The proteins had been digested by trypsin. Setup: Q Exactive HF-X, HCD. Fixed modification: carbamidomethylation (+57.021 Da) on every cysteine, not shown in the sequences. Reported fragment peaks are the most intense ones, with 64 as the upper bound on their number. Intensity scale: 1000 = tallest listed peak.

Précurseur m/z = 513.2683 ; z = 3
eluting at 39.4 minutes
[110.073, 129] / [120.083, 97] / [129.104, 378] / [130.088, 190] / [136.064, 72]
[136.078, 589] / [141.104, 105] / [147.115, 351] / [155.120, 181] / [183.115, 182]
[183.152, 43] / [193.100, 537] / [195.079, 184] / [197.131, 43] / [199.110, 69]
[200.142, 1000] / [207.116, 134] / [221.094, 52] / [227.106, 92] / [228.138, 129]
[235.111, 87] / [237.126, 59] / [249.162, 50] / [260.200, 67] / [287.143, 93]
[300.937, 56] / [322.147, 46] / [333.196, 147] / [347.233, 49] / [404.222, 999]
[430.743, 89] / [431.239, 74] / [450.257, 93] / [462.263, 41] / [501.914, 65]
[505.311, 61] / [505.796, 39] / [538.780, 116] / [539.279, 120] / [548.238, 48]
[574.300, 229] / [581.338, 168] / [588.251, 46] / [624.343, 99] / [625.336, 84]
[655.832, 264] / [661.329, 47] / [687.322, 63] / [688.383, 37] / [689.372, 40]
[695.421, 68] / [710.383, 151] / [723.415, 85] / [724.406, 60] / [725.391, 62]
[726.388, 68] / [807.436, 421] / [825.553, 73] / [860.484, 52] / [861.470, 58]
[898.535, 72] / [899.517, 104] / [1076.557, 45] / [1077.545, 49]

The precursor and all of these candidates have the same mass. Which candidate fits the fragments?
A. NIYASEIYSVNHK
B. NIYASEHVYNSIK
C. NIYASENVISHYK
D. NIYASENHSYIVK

B - NIYASEHVYNSIK. Tally of matched b and y ions: 7 for A, 11 for B, 7 for C and 7 for D.

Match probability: 99%
Peaks accounted for:
147.115 y1
260.200 y2
347.233 y3
624.343 y5
723.415 y6
860.484 y7
430.743 y7 2+
1076.557 y9
538.780 y9 2+
574.300 y10 2+
655.832 y11 2+
228.138 b2
129.104 y1-H2O
130.088 y1-NH3
200.142 a2
322.147 internal-YAS
110.073 imm H
136.078 imm Y
539.279 y9 2+ isotope